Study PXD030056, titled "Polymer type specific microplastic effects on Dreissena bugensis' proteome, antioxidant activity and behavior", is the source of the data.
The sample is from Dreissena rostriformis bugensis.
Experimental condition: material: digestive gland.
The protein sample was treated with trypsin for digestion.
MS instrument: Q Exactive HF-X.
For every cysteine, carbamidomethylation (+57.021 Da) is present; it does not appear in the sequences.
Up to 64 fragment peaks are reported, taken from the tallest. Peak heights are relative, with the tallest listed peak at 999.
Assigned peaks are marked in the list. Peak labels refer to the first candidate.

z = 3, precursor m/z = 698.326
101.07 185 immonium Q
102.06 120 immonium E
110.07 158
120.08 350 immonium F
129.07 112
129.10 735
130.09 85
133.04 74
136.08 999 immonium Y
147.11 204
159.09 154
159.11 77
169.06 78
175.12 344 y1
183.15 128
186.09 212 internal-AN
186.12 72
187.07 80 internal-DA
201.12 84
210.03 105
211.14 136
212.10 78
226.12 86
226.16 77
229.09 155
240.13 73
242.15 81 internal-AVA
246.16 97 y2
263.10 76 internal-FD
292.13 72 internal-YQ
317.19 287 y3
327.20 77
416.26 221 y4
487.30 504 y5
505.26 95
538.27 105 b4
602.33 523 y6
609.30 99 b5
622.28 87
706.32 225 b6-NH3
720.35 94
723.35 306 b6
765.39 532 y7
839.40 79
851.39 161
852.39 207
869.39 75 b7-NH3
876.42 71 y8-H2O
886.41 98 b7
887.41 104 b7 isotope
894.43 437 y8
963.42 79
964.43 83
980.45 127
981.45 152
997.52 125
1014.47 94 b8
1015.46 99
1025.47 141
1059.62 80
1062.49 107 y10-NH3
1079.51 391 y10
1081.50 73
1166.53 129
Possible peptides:
1. KFFDANYQGQEYDAVAAR: 99%
Modified residues: none | Theoretical neutral mass: 2091.9650 Da | Backbone bonds with an ion: 13 of 17 | From protein: Microtubule-associated protein RP/EB family member 1 (DPMN_155014, A0A9D4J7I1) | Location: 113-130 | Stretches of unproven order: K1-D4, G9-Q10